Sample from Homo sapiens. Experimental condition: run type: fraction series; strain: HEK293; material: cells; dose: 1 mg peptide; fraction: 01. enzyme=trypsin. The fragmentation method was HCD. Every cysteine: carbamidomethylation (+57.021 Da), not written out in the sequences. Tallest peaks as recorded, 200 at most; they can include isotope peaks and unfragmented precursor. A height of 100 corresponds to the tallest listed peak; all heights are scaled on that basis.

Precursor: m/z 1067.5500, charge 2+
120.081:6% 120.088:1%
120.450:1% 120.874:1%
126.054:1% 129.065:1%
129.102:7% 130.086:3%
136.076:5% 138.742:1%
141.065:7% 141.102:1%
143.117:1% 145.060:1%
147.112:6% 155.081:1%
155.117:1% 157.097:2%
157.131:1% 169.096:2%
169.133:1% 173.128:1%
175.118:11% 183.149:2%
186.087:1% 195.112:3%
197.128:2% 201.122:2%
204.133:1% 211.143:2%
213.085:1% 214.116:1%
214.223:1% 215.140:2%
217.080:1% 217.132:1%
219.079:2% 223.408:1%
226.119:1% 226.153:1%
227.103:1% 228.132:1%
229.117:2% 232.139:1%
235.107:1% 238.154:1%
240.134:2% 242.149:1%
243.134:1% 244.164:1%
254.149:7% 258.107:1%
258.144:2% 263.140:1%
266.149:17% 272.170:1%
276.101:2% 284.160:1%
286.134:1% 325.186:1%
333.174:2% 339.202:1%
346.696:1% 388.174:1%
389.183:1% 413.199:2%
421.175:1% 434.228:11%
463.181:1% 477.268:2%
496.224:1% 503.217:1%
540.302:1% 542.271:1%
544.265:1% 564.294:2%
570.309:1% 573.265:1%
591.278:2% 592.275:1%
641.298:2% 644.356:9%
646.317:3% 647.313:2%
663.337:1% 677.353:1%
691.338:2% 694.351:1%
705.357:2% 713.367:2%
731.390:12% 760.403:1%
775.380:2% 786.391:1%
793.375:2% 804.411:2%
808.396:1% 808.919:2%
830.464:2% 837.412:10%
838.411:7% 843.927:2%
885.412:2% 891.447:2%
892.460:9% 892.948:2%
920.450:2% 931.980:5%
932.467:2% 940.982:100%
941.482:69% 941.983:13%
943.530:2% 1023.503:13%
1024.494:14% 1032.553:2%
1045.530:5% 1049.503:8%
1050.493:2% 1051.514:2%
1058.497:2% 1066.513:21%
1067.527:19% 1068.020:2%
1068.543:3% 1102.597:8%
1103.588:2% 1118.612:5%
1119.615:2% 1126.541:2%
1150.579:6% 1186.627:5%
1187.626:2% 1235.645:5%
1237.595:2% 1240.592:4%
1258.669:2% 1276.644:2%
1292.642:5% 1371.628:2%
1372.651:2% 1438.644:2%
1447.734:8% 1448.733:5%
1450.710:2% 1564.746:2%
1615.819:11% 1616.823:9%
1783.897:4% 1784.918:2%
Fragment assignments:
* 147.112 = y(1)
* 333.174 = y(3)
* 434.228 = y(4)
* 644.356 = y(6)
* 731.390 = y(7)
* 830.464 = y(8)
* 943.530 = y(9)
* 1235.645 = y(11)
* 1447.734 = y(13)
* 1615.819 = y(15)
* 808.396 = y(15)^2
* 843.927 = y(16)^2
* 1783.897 = y(17)
* 892.460 = y(17)^2
* 940.982 = y(18)^2
* 141.065 = b(1)
* 254.149 = b(2)
* 129.102 = y(1)-H2O
* 130.086 = y(1)-NH3
* 258.144 = y(2)-H2O
* 713.367 = y(7)-H2O
* 931.980 = y(18)-H2O^2
* 932.467 = y(18)-NH3^2
* 226.153 = a(2)
* 141.102 = int. PA-CO
* 169.096 = int. PA
* 183.149 = int. LP-CO
* 195.112 = int. PP
* 197.128 = int. IT-H2O
* 211.143 = int. LP
* 213.085 = int. PD
* 215.140 = int. IT
* 240.134 = int. APA
* 266.149 = int. PPA
* 284.160 = int. VSP
* 136.076 = immonium Y
* 941.482 = y(18)^2 M+1
* 941.983 = y(18)^2 M+2
* 1448.733 = y(13) M+1
* 1616.823 = y(15) M+1
Assignment: [Carbamyl]-PLPPAPAPDEYLVSPITGEK
Probability correct: 0.99
Modifications: carbamylation on the N-terminus
Calculated mass: 2133.0994 Da
Precursor error: -6.5 ppm
Matched intensity: 55%
Backbone bonds with an ion: 14 of 19
Taxon: Homo sapiens
Residues whose order the peaks leave open: P6-A7, P8-D9, E10-Y11, P15-I16, G18-E19